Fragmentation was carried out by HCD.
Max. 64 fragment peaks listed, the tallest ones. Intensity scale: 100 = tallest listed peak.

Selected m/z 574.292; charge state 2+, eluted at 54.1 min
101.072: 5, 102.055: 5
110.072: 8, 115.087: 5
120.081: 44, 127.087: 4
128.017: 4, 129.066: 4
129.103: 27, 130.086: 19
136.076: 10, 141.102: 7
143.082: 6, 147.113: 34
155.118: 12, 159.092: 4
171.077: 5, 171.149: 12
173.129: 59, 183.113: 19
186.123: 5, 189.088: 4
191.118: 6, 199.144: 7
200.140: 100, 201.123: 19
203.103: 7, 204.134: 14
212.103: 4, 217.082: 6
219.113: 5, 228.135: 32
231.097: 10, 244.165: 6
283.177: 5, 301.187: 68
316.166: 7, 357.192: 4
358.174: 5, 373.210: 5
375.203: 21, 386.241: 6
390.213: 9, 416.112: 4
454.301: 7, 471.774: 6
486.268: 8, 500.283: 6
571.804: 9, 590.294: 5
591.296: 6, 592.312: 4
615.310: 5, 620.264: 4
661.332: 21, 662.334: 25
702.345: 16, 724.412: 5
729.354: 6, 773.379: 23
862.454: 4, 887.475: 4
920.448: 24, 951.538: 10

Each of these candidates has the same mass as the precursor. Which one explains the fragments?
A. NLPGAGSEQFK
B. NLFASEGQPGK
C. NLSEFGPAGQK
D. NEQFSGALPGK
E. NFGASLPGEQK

It's B: NLFASEGQPGK. Count of matched b and y ions: 3 for A, 10 for B, 4 for C, 3 for D and 2 for E.

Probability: 99%
Peak annotations:
y1 147.113
y2 204.134
y3 301.187
y5 486.268
y6 615.310
y7 702.345
y8 773.379
y9 920.448
b2 228.135
b3 375.203
y1-H2O 129.103
y1-NH3 130.086
y2-H2O 186.123
y3-H2O 283.177
b3-H2O 357.192
b3-NH3 358.174
a2 200.140
int. SE-CO 189.088
int. FA-CO 191.118
int. SE 217.082
int. FA 219.113
Imm-Q 101.072
Imm-E 102.055
Imm-F 120.081